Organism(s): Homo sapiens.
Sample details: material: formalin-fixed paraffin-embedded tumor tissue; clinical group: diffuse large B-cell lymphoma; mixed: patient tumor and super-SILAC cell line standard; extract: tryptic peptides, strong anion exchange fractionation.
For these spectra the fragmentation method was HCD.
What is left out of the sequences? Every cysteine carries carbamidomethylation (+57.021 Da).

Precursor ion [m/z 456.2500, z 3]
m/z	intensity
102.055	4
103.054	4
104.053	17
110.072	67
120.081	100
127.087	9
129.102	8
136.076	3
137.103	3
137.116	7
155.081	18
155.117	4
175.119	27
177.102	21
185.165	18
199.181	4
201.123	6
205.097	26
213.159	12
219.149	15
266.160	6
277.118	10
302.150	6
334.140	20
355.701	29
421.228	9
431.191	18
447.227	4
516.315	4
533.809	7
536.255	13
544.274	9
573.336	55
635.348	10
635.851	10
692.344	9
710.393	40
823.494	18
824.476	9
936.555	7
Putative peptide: PGFEIIHGLLDR (90%)
Chemical formula: C63H99N17O17
Calculated mass: 1365.7405 Da
Mass error: -9.0 ppm
Backbone bonds with an ion: 9 of 11
Order not fixed by the main ion series: L9-D11
Fragment assignments:
102.055	4	immonium E
103.054	4	?
104.053	17	?
110.072	67	immonium H
120.081	100	immonium F
127.087	9	a(2)
129.102	8	?
136.076	3	?
137.103	3	?
137.116	7	?
155.081	18	b(2)
155.117	4	?
175.119	27	y(1)
177.102	21	GF-CO internal
185.165	18	?
199.181	4	?
201.123	6	?
205.097	26	GF internal
213.159	12	?
219.149	15	?
266.160	6	?
277.118	10	FE internal
302.150	6	b(3)
334.140	20	GFE internal
355.701	29	y(6)^2
421.228	9	?
431.191	18	b(4)
447.227	4	GFEI internal
516.315	4	y(4)
533.809	7	?
536.255	13	?
544.274	9	b(5)
573.336	55	y(5)
635.348	10	y(11)^2
635.851	10	y(11)^2+i
692.344	9	?
710.393	40	y(6)
823.494	18	?
824.476	9	?
936.555	7	y(8)